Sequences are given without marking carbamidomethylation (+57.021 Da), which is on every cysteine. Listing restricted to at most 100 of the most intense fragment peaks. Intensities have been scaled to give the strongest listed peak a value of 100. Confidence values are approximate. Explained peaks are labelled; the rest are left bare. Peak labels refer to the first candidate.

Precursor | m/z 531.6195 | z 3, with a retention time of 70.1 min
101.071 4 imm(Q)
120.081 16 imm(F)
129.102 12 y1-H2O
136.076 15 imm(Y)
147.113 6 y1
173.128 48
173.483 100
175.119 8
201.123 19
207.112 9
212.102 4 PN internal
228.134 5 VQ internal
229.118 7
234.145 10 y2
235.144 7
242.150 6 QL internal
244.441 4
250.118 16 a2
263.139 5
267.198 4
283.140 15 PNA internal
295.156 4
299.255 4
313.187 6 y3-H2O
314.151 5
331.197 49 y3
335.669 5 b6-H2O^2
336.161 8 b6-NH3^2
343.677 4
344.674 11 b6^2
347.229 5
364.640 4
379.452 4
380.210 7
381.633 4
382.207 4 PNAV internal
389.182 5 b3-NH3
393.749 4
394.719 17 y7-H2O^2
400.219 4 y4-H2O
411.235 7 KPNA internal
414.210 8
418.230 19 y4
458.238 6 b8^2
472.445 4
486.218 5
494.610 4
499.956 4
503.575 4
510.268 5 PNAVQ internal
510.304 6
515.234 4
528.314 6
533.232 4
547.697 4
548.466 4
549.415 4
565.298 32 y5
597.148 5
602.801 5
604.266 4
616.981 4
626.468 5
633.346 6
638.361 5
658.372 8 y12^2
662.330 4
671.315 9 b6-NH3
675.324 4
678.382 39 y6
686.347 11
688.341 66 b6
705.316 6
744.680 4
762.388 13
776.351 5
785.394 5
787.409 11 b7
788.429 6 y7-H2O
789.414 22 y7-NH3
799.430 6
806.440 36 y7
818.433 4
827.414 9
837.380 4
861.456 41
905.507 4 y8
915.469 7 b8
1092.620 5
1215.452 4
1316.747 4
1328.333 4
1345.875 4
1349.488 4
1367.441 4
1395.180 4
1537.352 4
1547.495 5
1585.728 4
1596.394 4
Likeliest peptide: NYKPNAVQLFSPSK, 99%
Modifications: none; Chemical formula: C73H113N19O21; Calculated mass: 1591.8358 Da; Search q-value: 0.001; Measured neutral mass: 1591.837 Da; Cleavage: one end was not made by the enzyme; Residues the ladder does not order: N1-Y2, K3-A6

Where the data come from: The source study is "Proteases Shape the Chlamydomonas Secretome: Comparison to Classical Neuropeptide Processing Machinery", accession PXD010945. The sample was sourced from Chlamydomonas reinhardtii. Digestion enzyme: trypsin. These are HCD spectra acquired on Orbitrap Fusion.